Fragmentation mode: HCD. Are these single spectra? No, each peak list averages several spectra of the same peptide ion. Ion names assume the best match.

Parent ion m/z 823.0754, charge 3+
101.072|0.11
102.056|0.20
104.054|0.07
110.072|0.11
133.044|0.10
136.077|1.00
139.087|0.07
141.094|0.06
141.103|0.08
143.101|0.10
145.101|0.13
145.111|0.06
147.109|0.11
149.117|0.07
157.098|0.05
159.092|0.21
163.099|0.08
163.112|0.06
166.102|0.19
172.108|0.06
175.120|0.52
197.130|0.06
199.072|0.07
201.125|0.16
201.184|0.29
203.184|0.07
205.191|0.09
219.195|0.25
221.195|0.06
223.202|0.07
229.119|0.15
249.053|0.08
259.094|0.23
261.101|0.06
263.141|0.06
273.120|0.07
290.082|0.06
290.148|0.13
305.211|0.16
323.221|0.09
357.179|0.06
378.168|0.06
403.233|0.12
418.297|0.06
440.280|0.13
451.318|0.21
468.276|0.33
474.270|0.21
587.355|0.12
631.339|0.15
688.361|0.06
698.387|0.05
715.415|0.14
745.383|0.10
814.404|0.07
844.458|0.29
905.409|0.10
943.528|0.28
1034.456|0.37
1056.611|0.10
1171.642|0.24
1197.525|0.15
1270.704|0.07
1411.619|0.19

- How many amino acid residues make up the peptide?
  18 residues in total.

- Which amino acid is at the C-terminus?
  R = arginine.

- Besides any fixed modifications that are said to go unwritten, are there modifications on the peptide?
  Yes. The peptide carries the following: an iTRAQ 8-plex tag on the N-terminus and carbamidomethylation on C5.

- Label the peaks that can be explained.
  101.07  immonium Q
102.06  immonium E
133.04  immonium C(cam)
136.08  immonium Y
175.12  y(1)+
201.13  int DI-CO
229.12  int DI
263.14  int YV
273.12  y(2)-NH3+
290.08  int C(cam)E
290.15  y(2)+
305.21  intact tag
357.18  int VEQ
378.17  int YVD
403.23  y(3)+
440.28  a(1)+
468.28  b(1)+
474.27  y(4)+
587.36  y(5)+
631.34  b(2)+
688.36  b(3)+
698.39  y(6)-NH3+
715.42  y(6)+
745.38  b(4)+
844.46  y(7)+
905.41  b(5)+
943.53  y(8)+
1034.46  b(6)+
1056.61  y(9)+
1171.64  y(10)+
1197.53  b(7)+
1270.70  y(11)+
1411.62  b(9)+

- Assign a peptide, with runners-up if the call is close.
  (itraq8)-YYGGC(cam)EYVDIVEQLAIDR
Est. probability: 0.99

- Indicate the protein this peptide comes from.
  Serine hydroxymethyltransferase (glyA, P0A825), residues 64 to 81.